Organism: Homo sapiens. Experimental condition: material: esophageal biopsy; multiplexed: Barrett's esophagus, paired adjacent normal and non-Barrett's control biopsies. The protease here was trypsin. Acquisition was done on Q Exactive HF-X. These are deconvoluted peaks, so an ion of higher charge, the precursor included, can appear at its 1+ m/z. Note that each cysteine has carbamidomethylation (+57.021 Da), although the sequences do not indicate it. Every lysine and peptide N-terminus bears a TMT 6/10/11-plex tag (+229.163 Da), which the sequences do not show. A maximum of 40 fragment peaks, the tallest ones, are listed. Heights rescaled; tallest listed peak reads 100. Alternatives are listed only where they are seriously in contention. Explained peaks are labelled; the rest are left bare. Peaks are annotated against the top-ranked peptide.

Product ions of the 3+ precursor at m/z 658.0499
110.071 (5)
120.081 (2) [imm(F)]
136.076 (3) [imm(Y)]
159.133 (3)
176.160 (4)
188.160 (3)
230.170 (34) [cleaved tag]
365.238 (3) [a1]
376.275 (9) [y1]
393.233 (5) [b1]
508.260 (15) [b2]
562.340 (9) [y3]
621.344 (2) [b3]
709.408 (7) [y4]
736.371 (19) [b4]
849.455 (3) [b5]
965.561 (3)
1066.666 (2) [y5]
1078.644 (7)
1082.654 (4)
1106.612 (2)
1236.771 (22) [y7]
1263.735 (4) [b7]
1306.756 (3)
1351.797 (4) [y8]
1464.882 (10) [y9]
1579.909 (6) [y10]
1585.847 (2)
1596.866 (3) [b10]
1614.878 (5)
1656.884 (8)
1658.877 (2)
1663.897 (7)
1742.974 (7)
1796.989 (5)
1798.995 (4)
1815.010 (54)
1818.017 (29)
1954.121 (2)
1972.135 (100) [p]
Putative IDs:
* YDLDLGKFGEK (near certain, 99%)
Matched intensity: 62%
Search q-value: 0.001
Taxon: Homo sapiens
Measured neutral mass: 1971.128 Da
Cleavage: one end was not made by the enzyme
Stretches of unproven order: G9-E10